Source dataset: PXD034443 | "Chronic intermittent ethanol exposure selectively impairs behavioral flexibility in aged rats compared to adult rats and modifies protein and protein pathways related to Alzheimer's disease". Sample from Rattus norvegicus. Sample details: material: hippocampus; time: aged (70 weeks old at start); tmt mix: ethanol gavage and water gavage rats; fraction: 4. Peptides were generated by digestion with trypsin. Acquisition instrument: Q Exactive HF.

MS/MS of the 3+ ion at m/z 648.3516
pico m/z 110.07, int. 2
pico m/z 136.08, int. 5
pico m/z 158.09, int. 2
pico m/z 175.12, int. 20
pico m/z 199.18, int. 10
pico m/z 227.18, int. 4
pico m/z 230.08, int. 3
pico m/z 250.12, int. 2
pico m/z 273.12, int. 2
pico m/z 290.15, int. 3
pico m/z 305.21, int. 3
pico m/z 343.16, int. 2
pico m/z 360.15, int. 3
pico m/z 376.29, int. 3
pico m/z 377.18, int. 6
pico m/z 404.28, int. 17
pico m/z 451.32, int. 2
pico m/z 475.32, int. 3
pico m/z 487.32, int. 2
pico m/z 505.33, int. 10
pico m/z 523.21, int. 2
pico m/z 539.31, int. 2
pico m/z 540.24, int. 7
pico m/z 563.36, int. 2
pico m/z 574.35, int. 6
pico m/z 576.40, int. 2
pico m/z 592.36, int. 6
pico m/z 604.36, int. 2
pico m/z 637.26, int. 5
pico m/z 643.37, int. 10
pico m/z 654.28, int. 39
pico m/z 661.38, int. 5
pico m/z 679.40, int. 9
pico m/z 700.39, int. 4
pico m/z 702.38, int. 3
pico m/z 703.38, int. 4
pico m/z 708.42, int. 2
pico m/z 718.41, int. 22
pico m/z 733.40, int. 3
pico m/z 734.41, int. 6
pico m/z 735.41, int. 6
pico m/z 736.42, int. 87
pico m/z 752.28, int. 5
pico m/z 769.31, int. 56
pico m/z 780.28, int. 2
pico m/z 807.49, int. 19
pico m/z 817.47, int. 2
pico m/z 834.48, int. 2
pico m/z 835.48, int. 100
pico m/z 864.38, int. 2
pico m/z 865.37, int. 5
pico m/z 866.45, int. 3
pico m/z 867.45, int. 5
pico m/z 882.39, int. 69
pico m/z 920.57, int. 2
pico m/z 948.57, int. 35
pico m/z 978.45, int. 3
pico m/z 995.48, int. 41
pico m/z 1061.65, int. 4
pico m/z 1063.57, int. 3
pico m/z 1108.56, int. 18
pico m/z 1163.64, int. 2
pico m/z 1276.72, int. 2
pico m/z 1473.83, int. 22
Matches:
* (+304.21)-VTSSGVLLLDNYSDR	99%
Chemical formula: C78[13C]7H140N20[15N]2O29; Calculated mass: 1942.0332 Da; Precursor error: -0.1 ppm; Cleavages seen: 14 of 14; Order taken from the database: none
Fragment annotation: y1 (175.12); y2 (290.15); y3 (377.18); y4 (540.24); y5 (654.28); y6 (769.31); y7 (882.39); y8 (995.48); y9 (1108.56); b1 (404.28); b2 (505.33); b3 (592.36); b4 (679.40); b5 (736.42); b6 (835.48); b7 (948.57); b8 (1061.65); y1-NH3 (158.09); y2-NH3 (273.12); y3-NH3 (360.15); y4-NH3 (523.21); y5-NH3 (637.26); y6-NH3 (752.28); y7-H2O (864.38); y7-NH3 (865.37); y8-NH3 (978.45); b2-H2O (487.32); b3-H2O (574.35); b4-H2O (661.38); b5-H2O (718.41); b6-H2O (817.47); a1 (376.29); a5 (708.42); a6 (807.49); a7 (920.57); LL-CO internal (199.18); LL internal (227.18); DN internal (230.08); LDN internal (343.16); Imm-Y (136.08); whole tag (305.21)